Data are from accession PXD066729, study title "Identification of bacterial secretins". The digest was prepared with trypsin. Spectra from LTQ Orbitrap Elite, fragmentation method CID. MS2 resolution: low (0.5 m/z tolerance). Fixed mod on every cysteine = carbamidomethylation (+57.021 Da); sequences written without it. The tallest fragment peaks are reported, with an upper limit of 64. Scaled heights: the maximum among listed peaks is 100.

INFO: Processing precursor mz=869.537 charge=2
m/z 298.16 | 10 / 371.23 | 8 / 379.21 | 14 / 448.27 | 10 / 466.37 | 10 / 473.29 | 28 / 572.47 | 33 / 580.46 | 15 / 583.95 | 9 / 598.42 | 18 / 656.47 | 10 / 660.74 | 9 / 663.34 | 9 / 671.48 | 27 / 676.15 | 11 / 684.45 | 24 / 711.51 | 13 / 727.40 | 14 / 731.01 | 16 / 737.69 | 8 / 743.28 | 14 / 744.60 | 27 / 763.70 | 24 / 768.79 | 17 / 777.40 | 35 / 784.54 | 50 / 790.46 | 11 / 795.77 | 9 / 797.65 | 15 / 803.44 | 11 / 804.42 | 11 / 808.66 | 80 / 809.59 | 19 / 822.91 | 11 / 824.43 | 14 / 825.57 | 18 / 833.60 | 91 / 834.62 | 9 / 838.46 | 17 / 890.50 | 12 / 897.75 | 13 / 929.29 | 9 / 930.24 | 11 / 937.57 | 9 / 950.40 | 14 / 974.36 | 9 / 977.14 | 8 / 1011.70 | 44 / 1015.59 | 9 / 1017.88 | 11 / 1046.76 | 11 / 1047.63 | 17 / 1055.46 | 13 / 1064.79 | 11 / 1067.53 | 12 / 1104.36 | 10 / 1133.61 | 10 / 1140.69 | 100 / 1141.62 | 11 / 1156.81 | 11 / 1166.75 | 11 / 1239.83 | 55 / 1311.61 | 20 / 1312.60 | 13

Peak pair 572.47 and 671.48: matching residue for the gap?
gap=99.01; residue=valine (V); residue mass=99.07

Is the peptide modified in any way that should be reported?
No, there is none to report.

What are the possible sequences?
AIGEKVENLLVVGIKR, 0.99

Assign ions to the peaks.
b4 at 371.23; y4 at 473.29; y5 at 572.47; b6-H2O at 580.46; b6 at 598.42; y6 at 671.48; y12^2 at 684.45; b7 at 727.40; y14^2 at 777.40; y7 at 784.54; b8-NH3 at 824.43; y8 at 897.75; b9-NH3 at 937.57; y9 at 1011.70; b10 at 1067.53; y10 at 1140.69; y10 M+1 at 1141.62; b11 at 1166.75; y11 at 1239.83

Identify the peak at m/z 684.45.
m/z 684.45 = y12^2; the last 12 residues (KVENLLVVGIKR), charge 2+.

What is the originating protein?
Protein transporter, outer bacterial membrane secretin (Secretin) family (MXAN_3106, Q1D7R4, Myxococcus xanthus), residues 211 to 226.

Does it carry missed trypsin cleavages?
Yes: after K5 and K15 (2 in all).

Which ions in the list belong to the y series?
y4, y5, y6, y7, y8, y9, y10, y11, y12 and y14.